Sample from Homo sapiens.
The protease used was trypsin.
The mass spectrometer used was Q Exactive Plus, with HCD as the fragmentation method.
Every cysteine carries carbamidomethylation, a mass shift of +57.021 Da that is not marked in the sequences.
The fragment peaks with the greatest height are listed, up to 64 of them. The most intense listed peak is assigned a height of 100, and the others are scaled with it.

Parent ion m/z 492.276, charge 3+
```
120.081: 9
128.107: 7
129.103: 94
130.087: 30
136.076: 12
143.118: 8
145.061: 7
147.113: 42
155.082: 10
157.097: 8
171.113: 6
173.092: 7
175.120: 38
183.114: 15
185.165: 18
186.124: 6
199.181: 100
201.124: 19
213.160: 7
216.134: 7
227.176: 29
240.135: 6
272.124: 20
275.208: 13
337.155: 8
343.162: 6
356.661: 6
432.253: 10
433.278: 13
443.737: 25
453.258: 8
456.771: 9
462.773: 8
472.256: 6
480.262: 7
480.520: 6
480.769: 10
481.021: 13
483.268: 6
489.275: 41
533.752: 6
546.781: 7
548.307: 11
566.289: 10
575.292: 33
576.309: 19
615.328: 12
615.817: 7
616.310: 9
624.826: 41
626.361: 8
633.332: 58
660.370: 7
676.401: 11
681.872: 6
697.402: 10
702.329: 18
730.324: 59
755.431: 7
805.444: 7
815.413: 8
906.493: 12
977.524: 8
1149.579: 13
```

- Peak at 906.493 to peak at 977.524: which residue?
  A difference of 71.031 is observed; it matches alanine (A), residue mass 71.037.

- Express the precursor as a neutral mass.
  (m/z − 1.00728) × 3 = 1473.806 Da.

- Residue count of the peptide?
  14 residues long.

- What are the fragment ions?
  147.11: y1 +K, 275.21: y2 +K, 433.28: y4 +AS, 548.31: y5 +D, 676.40: y6 +K, 805.44: y7 +E, 906.49: y8 +T, 977.52: y9 +A, 546.78: y10^2+ +D, 1149.58: y11 +G, 575.29: y11^2+, 624.83: y12^2+ +V, 227.18: b2 +II, 129.10: y1-H2O, 130.09: y1-NH3, 480.26: y9-H2O^2+, 566.29: y11-H2O^2+, 615.82: y12-H2O^2+, 616.31: y12-NH3^2+, 199.18: a2, 155.08: internal AT-H2O, 157.10: internal VG, 173.09: internal AT, 185.17: internal IV-CO, 213.16: internal IV, 216.13: internal SK, 272.12: internal VGD, 343.16: internal VGDA

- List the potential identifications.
  IIVGDATEKDASKK (high, 99%)

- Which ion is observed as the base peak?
  m/z 199.181 is labelled a2, which refers to the first 2 residues (II), charge 1+, minus CO.

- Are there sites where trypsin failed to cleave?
  The sequence shows 2: after K9 and K13.